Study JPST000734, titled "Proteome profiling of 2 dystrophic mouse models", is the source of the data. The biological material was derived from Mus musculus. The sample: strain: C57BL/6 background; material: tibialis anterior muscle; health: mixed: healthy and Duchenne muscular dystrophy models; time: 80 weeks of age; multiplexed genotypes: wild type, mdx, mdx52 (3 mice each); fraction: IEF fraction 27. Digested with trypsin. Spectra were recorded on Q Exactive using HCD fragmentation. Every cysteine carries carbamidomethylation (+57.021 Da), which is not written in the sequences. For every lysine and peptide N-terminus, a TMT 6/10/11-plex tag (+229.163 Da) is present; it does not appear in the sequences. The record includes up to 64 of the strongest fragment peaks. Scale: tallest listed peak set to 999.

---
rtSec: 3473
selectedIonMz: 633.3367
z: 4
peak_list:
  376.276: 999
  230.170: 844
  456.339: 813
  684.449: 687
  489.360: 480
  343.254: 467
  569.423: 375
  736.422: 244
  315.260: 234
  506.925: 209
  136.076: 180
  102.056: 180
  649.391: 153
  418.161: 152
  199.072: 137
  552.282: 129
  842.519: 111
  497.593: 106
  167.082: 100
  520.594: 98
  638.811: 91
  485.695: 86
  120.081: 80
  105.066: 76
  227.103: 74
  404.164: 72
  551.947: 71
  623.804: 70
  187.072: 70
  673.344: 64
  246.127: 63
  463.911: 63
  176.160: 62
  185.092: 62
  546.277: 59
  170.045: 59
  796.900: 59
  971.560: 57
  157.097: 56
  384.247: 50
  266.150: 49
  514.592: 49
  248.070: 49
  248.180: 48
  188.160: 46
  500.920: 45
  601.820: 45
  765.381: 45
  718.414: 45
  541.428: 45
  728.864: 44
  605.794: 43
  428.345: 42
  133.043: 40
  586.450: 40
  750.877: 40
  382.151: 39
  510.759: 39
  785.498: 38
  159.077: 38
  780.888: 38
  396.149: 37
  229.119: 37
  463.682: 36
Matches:
  ILIDTGEPSVPEYISCLK with a calcium ion in place of two protons (+37.947 Da) (unlocalised) (90%)
Observed mass: 2529.318 Da
Matched peaks: y1 = 376.276, y2 = 489.360, y3 = 649.391, y4 = 736.422, y8 2+ = 638.811, b1 = 343.254, b2 = 456.339, b3 = 569.423, b4 = 684.449, b5 = 785.498, b6 = 842.519, b7 = 971.560, y4-H2O = 718.414, a1 = 315.260, a2 = 428.345, a3 = 541.428, internal PS-CO = 157.097, internal TG = 159.077, internal PS-H2O = 167.082, internal PS = 185.092, internal GE = 187.072, internal EP = 227.103, internal ID = 229.119, internal SC = 248.070, imm(E) = 102.056, imm(C(cam)) = 133.043, imm(Y) = 136.076, intact tag = 230.170